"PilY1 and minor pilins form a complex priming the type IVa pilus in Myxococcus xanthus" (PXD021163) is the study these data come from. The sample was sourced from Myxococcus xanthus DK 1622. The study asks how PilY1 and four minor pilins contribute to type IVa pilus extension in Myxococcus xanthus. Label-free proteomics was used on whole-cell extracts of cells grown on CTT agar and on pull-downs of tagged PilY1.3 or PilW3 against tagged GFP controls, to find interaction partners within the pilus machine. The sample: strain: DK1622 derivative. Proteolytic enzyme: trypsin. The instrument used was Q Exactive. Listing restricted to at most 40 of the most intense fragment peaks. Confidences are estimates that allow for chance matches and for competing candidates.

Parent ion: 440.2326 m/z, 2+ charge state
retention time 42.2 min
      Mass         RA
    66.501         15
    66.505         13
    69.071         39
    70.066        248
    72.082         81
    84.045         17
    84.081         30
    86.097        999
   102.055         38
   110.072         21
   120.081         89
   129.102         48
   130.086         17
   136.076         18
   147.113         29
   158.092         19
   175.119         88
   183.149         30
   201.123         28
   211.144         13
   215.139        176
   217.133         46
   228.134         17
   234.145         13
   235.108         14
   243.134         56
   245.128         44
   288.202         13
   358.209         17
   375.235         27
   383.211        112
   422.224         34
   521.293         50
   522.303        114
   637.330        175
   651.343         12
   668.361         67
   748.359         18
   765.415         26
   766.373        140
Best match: IEDFSLR [confident, 99%]
Modified residues: none | Chemical formula: C39H62N10O13 | Calculated mass: 878.4498 Da | Error: +1.0 ppm | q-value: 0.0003 | From protein: NAD-dependent protein deacylase (cobB, Q1D737) | Location: 170-176 | Taxon: Myxococcus xanthus | Neutral mass: 878.451 Da | Order taken from the database: none
Labelled peaks:
y1 175.119
y2 288.202
y3 375.235
y4 522.303
y5 637.330
y6 766.373
b2 243.134
y1-NH3 158.092
y3-NH3 358.209
y6-H2O 748.359
a2 215.139
internal SL 201.123
internal FS 235.108
immonium E-H2O 84.045
immonium L/I 86.097
immonium E 102.055
immonium F 120.081
Probable second peptide in the scan: LPFVSTSK, 2+, precursor 439.75. Ions: y1 147.113, b2 211.144, y2 234.145, y4 422.224, y5 521.293, y6 668.361, y7 765.415